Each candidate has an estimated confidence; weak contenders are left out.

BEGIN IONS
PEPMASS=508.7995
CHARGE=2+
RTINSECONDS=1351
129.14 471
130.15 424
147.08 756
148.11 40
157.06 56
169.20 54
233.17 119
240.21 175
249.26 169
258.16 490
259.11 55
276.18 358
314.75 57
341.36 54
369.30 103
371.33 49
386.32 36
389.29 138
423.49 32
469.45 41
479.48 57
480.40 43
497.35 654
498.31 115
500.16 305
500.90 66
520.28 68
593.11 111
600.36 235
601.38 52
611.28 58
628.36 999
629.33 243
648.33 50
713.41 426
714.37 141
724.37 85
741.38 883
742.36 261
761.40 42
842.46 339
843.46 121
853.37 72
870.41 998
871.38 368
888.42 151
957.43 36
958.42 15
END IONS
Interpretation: RVLQMLEK - 0.99
Modifications: none
Chemical formula: C44H81N13O12S
Monoisotopic mass: 1015.5848 Da
Explained intensity: 77%
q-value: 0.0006
Precursor neutral mass: 1015.584 Da
Labelled peaks:
y1 147.08
y2 276.18
y3 389.29
y4 520.28
y5 648.33
y6 761.40
b3 369.30
b4 497.35
b4^2+ 249.26
b5 628.36
b5^2+ 314.75
b6 741.38
b7 870.41
y2-H2O 258.16
b4-H2O^2+ 240.21
b5-NH3 611.28
b6-NH3 724.37
b7-NH3 853.37
a1 129.14
a3 341.36
a5 600.36
precursor-H2O^2+ 500.16
b4 isotope 498.31
b5 isotope 629.33
b6 isotope 742.36
b7 isotope 871.38

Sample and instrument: Protease: trypsin. MS instrument: Orbitrap Fusion | fragmentation: HCD. Expect fragment mass errors of up to 0.5 m/z.